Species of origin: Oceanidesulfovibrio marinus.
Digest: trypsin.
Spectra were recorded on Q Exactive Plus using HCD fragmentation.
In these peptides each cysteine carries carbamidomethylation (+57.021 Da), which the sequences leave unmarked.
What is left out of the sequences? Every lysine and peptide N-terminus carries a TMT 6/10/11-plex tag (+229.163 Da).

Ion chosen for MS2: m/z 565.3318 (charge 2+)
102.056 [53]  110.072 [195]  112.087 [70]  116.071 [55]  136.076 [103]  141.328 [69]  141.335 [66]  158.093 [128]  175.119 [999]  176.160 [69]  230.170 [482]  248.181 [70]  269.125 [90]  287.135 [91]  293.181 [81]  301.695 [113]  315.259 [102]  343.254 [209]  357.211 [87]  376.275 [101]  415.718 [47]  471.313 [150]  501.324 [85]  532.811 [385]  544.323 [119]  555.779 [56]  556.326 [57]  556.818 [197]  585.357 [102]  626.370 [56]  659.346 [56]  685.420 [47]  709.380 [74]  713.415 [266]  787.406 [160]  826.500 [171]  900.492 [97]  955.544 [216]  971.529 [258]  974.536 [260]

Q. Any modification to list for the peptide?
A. Modifications to report: none.

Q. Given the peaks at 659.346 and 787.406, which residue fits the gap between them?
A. The spacing of 128.060 matches glutamine (Q), whose residue mass is 128.059.

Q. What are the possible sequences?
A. LQNQLER (prob. 0.99)

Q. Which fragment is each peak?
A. 102.056: Imm-E, 112.087: Imm-R-NH3, 158.093: y1-NH3, 175.119: y1, 230.170: whole tag, 287.135: y2-NH3, 315.259: a1, 343.254: b1, 471.313: b2, 556.326: prec-H2O 2+, 556.818: prec-NH3 2+, 585.357: b3, 659.346: y5, 685.420: a4, 713.415: b4, 787.406: y6, 826.500: b5, 955.544: b6

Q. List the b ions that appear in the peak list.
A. b1, b2, b3, b4, b5 and b6.

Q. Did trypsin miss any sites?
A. Missed cleavages: none.